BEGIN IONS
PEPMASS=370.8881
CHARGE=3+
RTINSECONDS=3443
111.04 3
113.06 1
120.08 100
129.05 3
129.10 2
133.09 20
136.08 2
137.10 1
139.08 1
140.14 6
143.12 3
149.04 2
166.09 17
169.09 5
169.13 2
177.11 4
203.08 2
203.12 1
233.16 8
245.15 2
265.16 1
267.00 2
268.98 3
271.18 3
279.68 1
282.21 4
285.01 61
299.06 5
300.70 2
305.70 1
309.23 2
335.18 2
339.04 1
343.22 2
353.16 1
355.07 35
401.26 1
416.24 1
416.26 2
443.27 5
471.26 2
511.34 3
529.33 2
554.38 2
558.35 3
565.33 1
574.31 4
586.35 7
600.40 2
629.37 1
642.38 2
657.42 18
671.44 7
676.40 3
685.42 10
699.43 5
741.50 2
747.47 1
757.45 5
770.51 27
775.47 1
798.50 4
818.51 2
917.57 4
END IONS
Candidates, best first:
#1 FLMRKVAVF, firm, 98%
Chemical formula: C54H87N13O10S
Calculated mass: 1109.6420 Da
Mass error: +0.5 ppm
Explained intensity: 32%
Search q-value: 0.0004
Protein: Collagen alpha-3(VI) chain (COL6A3, P12111)
Organism: Homo sapiens
Precursor neutral mass: 1109.642 Da
Annotated peaks: 120.08 = imm F, 166.09 = y1, 233.16 = a2, 757.45 = b6-H2O, 676.40 = b5, 529.33 = int(LMRK), 775.47 = b6, 416.24 = int(MRK), 265.16 = y2, 747.47 = a6

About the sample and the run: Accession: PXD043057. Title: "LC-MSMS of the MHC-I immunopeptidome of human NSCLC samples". This one is from Homo sapiens. Experimental condition: material: lung tumor tissue; clinical group: non-small cell lung carcinoma; extract: MHC class I immunoprecipitation (W6/32), eluted peptides. The experiment did not involve protease digestion of the sample. Measured on orbitrap.